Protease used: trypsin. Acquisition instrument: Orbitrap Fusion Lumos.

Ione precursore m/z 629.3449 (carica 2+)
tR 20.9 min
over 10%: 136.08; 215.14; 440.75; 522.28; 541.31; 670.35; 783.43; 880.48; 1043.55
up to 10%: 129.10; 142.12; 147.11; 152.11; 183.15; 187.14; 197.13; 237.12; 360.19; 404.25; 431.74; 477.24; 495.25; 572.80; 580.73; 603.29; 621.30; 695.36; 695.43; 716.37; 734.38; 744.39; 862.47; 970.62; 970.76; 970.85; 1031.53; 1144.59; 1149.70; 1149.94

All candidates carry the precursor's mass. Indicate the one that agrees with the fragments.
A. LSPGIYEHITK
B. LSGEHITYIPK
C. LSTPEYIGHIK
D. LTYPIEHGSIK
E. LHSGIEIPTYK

Candidate D, LTYPIEHGSIK.

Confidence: 0.99
Peak annotations: 147.11 y1, 404.25 y4, 541.31 y5, 670.35 y6, 783.43 y7, 880.48 y8, 440.75 y8²⁺, 1043.55 y9, 522.28 y9²⁺, 1144.59 y10, 572.80 y10²⁺, 215.14 b2, 129.10 y1-H2O, 862.47 y8-H2O, 431.74 y8-H2O²⁺, 197.13 b2-H2O, 360.19 b3-H2O, 187.14 a2, 477.24 int PIEH, 621.30 int PIEHGS, 136.08 Imm-Y